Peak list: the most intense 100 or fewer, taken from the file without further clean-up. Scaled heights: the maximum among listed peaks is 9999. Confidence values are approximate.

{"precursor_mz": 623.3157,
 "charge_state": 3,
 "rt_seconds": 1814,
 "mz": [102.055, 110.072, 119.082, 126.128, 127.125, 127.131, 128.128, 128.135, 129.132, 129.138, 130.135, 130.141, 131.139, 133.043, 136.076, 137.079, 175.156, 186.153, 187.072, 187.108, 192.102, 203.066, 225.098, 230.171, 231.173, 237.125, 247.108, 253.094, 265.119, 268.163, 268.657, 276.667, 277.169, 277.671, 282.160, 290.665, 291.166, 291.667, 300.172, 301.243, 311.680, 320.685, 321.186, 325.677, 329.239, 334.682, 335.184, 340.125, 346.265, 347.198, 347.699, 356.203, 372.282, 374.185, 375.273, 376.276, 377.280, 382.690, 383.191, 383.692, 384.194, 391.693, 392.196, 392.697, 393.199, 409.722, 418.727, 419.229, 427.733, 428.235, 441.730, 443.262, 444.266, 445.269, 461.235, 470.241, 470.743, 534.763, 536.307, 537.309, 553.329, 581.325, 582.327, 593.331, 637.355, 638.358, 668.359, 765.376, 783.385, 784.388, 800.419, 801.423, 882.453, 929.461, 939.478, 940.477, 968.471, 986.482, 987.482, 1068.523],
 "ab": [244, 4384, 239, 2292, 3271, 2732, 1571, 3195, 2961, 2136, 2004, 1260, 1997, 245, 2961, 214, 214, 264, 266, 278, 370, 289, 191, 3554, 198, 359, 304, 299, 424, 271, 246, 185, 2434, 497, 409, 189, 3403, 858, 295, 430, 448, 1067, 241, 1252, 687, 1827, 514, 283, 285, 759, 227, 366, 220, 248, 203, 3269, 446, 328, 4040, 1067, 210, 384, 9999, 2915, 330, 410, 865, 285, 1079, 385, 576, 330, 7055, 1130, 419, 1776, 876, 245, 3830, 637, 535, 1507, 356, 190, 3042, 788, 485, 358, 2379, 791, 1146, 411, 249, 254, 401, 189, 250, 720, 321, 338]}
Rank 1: [+229.1629]-VDHSDVGEYTC[+57.0215]K[+229.1629] (0.99)
Modified residues: a TMT 6/10/11-plex tag on the N-terminus, carbamidomethylation on C11 and a TMT 6/10/11-plex tag on K12; Molecular formula: C74[13C]8H128N18[15N]2O27S; Monoisotopic mass: 1866.9188 Da; Bonds covered: 11 of 11; Organism: Mus musculus; Residues whose order the peaks leave open: none
Peak annotations: {"102.055": "Imm-E", "110.072": "Imm-H", "126.128": "tag reporter", "127.125": "tag reporter", "127.131": "tag reporter", "128.128": "tag reporter", "128.135": "tag reporter", "129.132": "tag reporter", "129.138": "tag reporter", "130.135": "tag reporter", "130.141": "tag reporter", "131.139": "tag reporter", "133.043": "Imm-C(cam)", "136.076": "Imm-Y", "137.079": "Imm-Y isotope", "187.072": "int(GE)", "203.066": "int(SD)", "225.098": "int(HS)", "230.171": "intact tag", "231.173": "intact tag isotope", "237.125": "int(YT-CO)", "247.108": "int(YT-H2O)", "253.094": "int(DH)", "265.119": "int(YT)", "268.657": "y2++", "282.160": "b3-H2O++", "291.166": "b3++", "291.667": "b3++ isotope", "301.243": "a1+", "325.677": "b4-H2O++", "329.239": "b1+", "334.682": "b4++", "335.184": "b4++ isotope", "340.125": "int(DHS)", "376.276": "y1+", "377.280": "y1+ isotope", "383.191": "b5-H2O++", "383.692": "b5-H2O++ isotope", "384.194": "b5-H2O++ 2nd isotope", "392.196": "b5++", "392.697": "b5++ isotope", "393.199": "b5++ 2nd isotope", "441.730": "b6++", "444.266": "b2+", "445.269": "b2+ isotope", "461.235": "b7-H2O++", "470.241": "b7++", "470.743": "b7++ isotope", "534.763": "b8++", "536.307": "y2+", "537.309": "y2+ isotope", "553.329": "a3+", "581.325": "b3+", "582.327": "b3+ isotope", "637.355": "y3+", "638.358": "y3+ isotope", "668.359": "b4+", "765.376": "b5-H2O+", "783.385": "b5+", "784.388": "b5+ isotope", "800.419": "y4+", "801.423": "y4+ isotope", "882.453": "b6+", "929.461": "y5+", "939.478": "b7+", "940.477": "b7+ isotope", "968.471": "y6-H2O+", "986.482": "y6+", "987.482": "y6+ isotope", "1068.523": "b8+"}

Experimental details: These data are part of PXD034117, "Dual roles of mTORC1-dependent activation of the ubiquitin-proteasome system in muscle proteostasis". Species: Mus musculus. Sample conditions: material: skeletal muscle. Digestion of the proteins employed trypsin. MS/MS acquired on Q Exactive HF.